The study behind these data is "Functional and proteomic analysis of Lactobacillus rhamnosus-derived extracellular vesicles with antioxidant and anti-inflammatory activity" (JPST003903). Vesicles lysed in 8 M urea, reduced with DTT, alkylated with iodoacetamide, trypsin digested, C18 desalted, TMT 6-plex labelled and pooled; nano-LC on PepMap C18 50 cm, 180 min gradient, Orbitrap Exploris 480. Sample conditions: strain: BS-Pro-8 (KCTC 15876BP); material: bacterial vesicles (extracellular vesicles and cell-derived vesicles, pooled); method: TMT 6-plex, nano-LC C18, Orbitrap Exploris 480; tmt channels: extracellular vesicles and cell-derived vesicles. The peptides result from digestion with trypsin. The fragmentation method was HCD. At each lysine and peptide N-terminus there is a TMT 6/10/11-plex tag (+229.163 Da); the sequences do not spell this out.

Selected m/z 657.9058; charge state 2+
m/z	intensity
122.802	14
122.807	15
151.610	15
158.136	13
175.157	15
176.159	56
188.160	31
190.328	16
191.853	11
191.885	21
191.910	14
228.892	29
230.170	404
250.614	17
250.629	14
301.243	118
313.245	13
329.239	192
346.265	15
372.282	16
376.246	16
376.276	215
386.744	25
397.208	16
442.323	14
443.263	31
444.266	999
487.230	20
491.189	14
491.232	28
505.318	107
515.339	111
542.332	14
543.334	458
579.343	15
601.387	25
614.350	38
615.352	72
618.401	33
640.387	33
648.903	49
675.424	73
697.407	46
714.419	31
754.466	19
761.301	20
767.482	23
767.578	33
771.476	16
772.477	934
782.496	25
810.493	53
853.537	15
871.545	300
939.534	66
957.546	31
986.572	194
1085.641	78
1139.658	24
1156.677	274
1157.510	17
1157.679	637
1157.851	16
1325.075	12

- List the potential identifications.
  VDVPGIEK
Probability correct: 0.99
Next best: none

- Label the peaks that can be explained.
  intact tag	230.170
a1	301.243
b1	329.239
y1	376.276
y5(2+)	386.744
int(PGIE)	397.208
b2	444.266
y2	505.318
a3	515.339
b3	543.334
y3	618.401
b4	640.387
p-H2O(2+)	648.903
y4	675.424
b5	697.407
y5-H2O	754.466
y5	772.477
a6	782.496
b6	810.493
y6-H2O	853.537
y6	871.545
b7	939.534
y7	986.572